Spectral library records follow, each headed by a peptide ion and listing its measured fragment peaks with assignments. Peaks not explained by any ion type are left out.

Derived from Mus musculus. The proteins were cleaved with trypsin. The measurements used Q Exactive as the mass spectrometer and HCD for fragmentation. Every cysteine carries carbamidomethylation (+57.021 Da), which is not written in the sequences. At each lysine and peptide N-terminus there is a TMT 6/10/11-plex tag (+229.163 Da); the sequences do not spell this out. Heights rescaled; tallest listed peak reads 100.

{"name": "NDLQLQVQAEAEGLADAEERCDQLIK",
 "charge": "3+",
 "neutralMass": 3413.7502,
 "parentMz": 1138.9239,
 "mass_to_charge": [459.240,376.275,700.382,230.170,941.524,572.324,813.466,730.501,344.213,489.359,1040.593,672.387,713.477,242.150,602.443,1024.518,785.470,712.491,1168.649,544.329,1005.553,316.219,228.134,101.071,575.224,924.498,1349.689,1368.732,913.526],
 "intensity": [100,60,58,58,37,28,25,23,20,19,14,12,10,9,8,7,6,5,5,5,4,4,4,4,4,4,4,3,3],
 "ann": ["b2","y1","b4","intact tag","b6","b3","b5","y4","b1","y2","b7","a4","y4-NH3","internal-LQ","y3","y25^3","a5","y4-H2O","b8","a3","y6","a1","internal-QV","immonium Q","internal-EERC","b6-NH3","y22-NH3^2","b10","a6"]}
Confidence: very strong